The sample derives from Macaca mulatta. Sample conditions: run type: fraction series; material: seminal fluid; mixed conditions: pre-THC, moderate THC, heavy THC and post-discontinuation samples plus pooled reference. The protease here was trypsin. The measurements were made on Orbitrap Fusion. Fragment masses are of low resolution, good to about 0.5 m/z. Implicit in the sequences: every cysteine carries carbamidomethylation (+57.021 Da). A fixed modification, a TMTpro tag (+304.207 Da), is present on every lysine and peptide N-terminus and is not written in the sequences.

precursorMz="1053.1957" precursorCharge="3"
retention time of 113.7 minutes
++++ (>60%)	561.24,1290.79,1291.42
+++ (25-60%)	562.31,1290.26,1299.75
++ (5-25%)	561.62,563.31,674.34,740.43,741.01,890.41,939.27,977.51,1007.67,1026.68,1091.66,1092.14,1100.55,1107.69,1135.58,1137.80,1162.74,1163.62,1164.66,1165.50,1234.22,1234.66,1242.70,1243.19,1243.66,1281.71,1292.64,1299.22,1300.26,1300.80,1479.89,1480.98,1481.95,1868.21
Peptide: LFGPTSSLCLVSGSGVQWSDTLPECR
Posterior probability: 0.90
PTMs: only the fixed ones
Molecular formula: C131[13C]7H218N34[15N]2O44S2
Intensity explained: 43%
Backbone bonds with an ion: 8 of 25
Precursor neutral mass: 3156.565 Da
Order not fixed by the main ion series: L1-L8, C9-V11, S12-V16, D20-T21, P23-R26
Peaks accounted for: 561.24 [y4], 674.34 [y5], 740.43 [b11++], 890.41 [y7], 977.51 [y8], 1107.69 [b8], 1163.62 [y9], 1242.70 [b21++], 1290.26 [b22-H2O++], 1291.42 [y10], 1299.22 [b22++], 1479.89 [b11]